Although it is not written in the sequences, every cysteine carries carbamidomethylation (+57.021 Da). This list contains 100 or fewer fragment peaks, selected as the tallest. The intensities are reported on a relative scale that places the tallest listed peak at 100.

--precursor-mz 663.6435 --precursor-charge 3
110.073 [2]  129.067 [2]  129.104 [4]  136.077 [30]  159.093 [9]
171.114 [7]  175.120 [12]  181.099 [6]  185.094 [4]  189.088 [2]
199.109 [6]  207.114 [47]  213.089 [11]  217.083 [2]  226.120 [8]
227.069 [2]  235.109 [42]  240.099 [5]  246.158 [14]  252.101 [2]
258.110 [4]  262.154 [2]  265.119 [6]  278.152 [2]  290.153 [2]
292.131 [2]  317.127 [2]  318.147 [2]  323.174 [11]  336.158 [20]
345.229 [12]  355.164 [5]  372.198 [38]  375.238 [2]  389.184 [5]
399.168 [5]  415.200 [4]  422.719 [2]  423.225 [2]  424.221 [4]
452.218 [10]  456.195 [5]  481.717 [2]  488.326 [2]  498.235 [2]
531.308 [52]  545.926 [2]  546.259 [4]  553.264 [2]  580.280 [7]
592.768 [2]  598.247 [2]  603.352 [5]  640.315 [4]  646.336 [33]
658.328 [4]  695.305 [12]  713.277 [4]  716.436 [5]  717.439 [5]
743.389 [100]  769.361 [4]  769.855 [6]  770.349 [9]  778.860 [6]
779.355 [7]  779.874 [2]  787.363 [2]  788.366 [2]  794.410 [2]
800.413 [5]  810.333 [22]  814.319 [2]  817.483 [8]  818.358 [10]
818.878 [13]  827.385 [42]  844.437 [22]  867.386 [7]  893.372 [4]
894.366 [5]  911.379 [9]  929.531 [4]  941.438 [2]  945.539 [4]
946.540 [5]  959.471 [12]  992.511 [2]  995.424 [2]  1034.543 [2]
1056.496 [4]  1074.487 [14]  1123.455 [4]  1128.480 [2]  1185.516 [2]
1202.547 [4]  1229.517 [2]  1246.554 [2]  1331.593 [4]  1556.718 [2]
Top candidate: AYTPPQEQDDTPDWVAR
Estimated confidence: confident, 99%
Other possibilities: n/a
Chemical formula: C87H125N23O31; Calculated monoisotopic mass: 1987.8912 Da; Precursor error: +8.8 ppm; Explained intensity: 81%; Bond coverage: 14 of 16; Neutral mass: 1987.909 Da
Ions assigned: y6 at 743.39, y4 at 531.31, a2 at 207.11, y14^2 at 827.39, b2 at 235.11, y6^2 at 372.20, y5 at 646.34, Imm-Y at 136.08, y7 at 844.44, b3 at 336.16, y9 at 1074.49, y2 at 246.16, y14-NH3^2 at 818.88, y8 at 959.47, int(PPQEQD) at 695.31, y3 at 345.23, y1 at 175.12, int(PD) at 213.09, int(PPQ) at 323.17, int(PPQE) at 452.22, b7-NH3 at 770.35, Imm-W at 159.09, int(PQ) at 226.12, int(PPQEQ) at 580.28, int(VA) at 171.11, y13^2+i at 779.36, y13^2 at 778.86, int(YT) at 265.12, y13-H2O^2 at 769.86, int(TP-H2O) at 181.10, int(TP) at 199.11, int(QE-H2O) at 240.10, int(PDW) at 399.17, int(PQE) at 355.16, int(PD-CO) at 185.09, b7-H2O at 769.36, b6-H2O at 640.32, int(TPPQ) at 424.22, y11 at 1331.59, int(QE) at 258.11, b4-H2O at 415.20, b6 at 658.33, int(PQEQDD) at 713.28, y10 at 1202.55, int(PQEQD) at 598.25, int(PDWV) at 498.24, b3-H2O at 318.15, y13 at 1556.72, b11-NH3 at 1229.52, int(DT) at 217.08, y10-H2O^2 at 592.77, b7 at 787.36, y10-NH3 at 1185.52, int(DT-CO) at 189.09, y7^2 at 422.72

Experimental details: Sample species: Homo sapiens. The fragments were produced by HCD.